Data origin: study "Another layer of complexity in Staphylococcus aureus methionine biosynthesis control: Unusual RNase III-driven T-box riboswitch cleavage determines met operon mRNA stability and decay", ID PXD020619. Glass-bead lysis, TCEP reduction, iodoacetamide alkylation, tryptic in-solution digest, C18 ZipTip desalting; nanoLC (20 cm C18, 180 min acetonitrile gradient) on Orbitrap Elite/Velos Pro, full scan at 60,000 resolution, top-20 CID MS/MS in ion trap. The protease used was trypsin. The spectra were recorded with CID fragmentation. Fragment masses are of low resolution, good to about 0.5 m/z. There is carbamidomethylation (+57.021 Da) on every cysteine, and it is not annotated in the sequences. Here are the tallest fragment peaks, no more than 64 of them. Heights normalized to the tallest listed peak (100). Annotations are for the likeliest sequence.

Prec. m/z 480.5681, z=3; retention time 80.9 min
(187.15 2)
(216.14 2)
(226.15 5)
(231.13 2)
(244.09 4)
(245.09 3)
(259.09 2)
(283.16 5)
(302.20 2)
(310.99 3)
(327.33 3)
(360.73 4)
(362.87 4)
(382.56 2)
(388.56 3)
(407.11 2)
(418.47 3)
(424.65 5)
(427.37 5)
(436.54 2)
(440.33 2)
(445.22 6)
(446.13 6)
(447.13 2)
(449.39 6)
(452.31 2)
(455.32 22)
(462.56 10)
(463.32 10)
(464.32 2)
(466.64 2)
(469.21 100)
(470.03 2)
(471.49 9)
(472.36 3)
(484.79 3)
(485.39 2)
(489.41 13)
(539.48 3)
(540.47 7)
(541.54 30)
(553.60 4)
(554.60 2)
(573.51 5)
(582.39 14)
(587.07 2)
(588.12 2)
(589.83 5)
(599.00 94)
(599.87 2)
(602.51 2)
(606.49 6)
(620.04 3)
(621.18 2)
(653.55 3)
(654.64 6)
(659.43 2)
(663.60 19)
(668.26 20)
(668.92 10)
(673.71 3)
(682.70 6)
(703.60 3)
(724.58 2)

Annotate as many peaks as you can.
m/z 216.14: a2
m/z 244.09: b2
m/z 455.32: b4-NH3
m/z 541.54: y9 2+
m/z 599.00: y10 2+
m/z 663.60: y11 2+

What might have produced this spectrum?
NEDIDEAITHFK[Label:13C(6)15N(2)] (0.99)

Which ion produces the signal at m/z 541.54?
m/z 541.54 corresponds to y9 2+, i.e. the last 9 residues (IDEAITHFK), charge 2+.

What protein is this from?
Uncharacterized protein (NWMN_1521, A0A0H3K8H8), residues 185 to 196.

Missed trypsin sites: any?
No site was missed.

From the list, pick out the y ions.
y9, y10 and y11.